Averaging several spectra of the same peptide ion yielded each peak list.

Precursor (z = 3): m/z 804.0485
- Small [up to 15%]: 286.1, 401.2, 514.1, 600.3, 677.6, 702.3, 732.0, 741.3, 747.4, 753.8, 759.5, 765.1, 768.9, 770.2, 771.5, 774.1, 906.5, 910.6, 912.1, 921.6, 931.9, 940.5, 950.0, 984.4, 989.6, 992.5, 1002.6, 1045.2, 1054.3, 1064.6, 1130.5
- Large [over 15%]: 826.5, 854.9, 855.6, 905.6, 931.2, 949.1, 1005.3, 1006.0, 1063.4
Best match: VWDLSTGAVQYDLSGHEDYVR
Match confidence: fairly high
Mods: none
Formula: C107H156N28O36
Monoisotopic mass: 2409.1237 Da
Share of listed intensity explained: 55%
Bond coverage: 7 of 20
Protein match: U3 small nucleolar RNA-associated protein 15 (utp15, O94365)
Residues the ladder does not order: V1-W2, A8-Q10, Y11-R21
Fragment matches: b2 at 286.1; b3 at 401.2; b4 at 514.1; y11^2 at 677.6; b6 at 702.3; y12^2 or b7-H2O at 741.3; y14^2 at 826.5; y15^2 at 854.9; y16^2 at 905.6; y17^2 at 949.1; y18^2 at 1005.3; y19^2 at 1063.4

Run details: The sample analysed here came from Schizosaccharomyces pombe. Fragmented by CID. The fragment scans are low resolution (about ±0.5 m/z).